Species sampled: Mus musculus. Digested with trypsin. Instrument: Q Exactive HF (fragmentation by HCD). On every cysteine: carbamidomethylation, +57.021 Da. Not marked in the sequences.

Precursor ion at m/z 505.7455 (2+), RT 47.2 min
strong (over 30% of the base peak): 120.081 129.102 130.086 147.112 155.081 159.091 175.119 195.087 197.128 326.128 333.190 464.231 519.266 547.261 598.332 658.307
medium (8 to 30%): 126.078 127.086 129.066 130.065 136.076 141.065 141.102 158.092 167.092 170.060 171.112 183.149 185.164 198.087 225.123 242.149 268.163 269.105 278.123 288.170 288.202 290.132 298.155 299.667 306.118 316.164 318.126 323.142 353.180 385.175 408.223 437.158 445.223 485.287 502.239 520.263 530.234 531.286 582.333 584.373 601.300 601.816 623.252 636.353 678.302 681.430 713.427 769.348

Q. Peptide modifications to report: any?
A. Yes. Modification entry: cyclisation to pyroglutamate on the N-terminus.

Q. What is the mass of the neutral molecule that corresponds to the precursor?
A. Evaluating 2 × (m/z − 1.00728) gives 1009.476 Da.

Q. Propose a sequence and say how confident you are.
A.
#1 [Gln->pyro-Glu]-QLQGHMWK	0.99

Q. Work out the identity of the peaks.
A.
197.128	a2
129.102	y1-H2O
130.086	y1-NH3
147.112	y1
547.261	b5
333.190	y2
159.091	Imm-W
519.266	a5
326.128	internal-GHM
464.231	y3
658.307	y5
195.087	internal-GH
225.123	b2
678.302	b6
769.348	y6-NH3
290.132	internal-MW-CO
530.234	b5-NH3
353.180	b3
385.175	y6-NH3++
316.164	y2-NH3
167.092	internal-GH-CO
318.126	internal-MW
323.142	internal-QGH
242.149	internal-LQ
269.105	internal-HM

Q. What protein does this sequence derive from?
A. Enolase-phosphatase E1 (Enoph1, Q8BGB7), residues 109 to 116.